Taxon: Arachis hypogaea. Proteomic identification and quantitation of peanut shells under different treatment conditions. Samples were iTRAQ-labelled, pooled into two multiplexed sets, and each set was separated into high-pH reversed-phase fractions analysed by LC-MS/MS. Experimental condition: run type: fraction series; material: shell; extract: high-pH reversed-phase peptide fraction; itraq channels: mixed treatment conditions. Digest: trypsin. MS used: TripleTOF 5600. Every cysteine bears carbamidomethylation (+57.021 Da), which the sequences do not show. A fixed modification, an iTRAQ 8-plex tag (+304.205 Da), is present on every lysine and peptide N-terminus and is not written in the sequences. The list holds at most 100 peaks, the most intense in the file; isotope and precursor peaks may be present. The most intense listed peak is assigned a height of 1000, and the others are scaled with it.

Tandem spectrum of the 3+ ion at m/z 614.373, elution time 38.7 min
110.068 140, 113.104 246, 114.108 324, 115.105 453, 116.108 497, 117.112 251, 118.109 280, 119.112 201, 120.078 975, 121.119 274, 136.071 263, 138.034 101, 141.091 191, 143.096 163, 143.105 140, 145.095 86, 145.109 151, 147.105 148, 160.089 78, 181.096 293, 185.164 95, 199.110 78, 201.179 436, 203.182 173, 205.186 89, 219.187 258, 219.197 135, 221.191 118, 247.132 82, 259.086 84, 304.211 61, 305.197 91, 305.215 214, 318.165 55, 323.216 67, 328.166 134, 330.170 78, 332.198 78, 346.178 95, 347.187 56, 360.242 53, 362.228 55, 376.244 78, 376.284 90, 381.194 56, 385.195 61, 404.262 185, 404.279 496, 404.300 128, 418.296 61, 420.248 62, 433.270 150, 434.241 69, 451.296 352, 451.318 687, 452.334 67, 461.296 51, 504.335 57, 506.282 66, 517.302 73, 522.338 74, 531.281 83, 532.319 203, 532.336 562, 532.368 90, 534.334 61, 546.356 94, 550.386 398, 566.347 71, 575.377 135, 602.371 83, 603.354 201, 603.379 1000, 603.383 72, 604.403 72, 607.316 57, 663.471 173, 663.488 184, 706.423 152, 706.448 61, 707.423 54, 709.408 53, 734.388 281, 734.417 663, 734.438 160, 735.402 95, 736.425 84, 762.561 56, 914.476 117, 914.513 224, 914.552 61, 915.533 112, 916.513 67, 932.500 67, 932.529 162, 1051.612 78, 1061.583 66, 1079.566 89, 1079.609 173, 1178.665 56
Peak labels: reporter ion at 113.104, reporter ion at 114.108, reporter ion at 115.105, reporter ion at 116.108, reporter ion at 117.112, reporter ion at 118.109, reporter ion at 119.112, reporter ion at 121.119, intact tag at 305.215, int. PTF-18 at 328.166, int. PTF at 346.178, a1 at 376.284, b1 at 404.279, y1 at 451.318, a2 at 504.335, b2 at 532.336, y2 at 550.386, a3 at 575.377, b3 at 603.379, y3 at 663.471, a4 at 706.423, a4 isotope at 707.423, b4 at 734.417, b6-18 at 914.513, b6 at 932.529, b7-18 at 1061.583, b7 at 1079.566, b8 at 1178.665
Possible sequences:
* VQAMPTFVLVK, very high
Modifications: only the fixed ones; Monoisotopic mass: 1840.1106 Da; Matched intensity: 47%; Precursor neutral mass: 1840.097 Da; Residues whose order the peaks leave open: P5-T6